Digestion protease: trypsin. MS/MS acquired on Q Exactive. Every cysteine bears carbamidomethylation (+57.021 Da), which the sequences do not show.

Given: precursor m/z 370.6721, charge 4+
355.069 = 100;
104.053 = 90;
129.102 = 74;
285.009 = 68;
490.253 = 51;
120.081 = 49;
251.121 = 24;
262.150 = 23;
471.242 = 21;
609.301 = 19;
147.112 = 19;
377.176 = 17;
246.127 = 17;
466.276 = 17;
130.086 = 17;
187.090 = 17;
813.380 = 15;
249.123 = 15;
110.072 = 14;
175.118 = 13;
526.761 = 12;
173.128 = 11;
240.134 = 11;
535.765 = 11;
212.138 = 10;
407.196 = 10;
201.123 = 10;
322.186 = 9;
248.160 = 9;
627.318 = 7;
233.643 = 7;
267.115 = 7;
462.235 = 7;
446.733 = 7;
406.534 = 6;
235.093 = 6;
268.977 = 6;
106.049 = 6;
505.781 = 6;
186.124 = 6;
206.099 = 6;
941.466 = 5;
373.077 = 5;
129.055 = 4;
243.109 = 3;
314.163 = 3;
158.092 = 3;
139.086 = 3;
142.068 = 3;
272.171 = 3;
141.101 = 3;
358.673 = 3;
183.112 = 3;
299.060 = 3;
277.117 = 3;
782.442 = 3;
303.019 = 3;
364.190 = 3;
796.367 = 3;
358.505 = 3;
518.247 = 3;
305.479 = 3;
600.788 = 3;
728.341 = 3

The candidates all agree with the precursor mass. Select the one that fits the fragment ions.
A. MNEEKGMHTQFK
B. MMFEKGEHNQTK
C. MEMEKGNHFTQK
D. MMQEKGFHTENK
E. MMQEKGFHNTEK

Chosen: B (MMFEKGEHNQTK). The b and y ion matches total 2 for A, 12 for B, 3 for C, 4 for D and 4 for E.

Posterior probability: 0.99
Peak annotations: M immonium (104.053), H immonium (110.072), F immonium (120.081), y1-H2O (129.102), y1-NH3 (130.086), y1 (147.112), int(KG) (186.124), a2 (235.093), int(NQ) (243.109), y2 (248.160), int(FE-CO) (249.123), int(FE) (277.117), y5(2+) (314.163), y10(3+) (406.534), y7(2+) (407.196), y8-H2O(2+) (462.235), y8(2+) (471.242), y4 (490.253), y9-H2O(2+) (526.761), y9(2+) (535.765), y10-NH3(2+) (600.788), y10(2+) (609.301), y5 (627.318), y7-NH3 (796.367), y7 (813.380), y8 (941.466)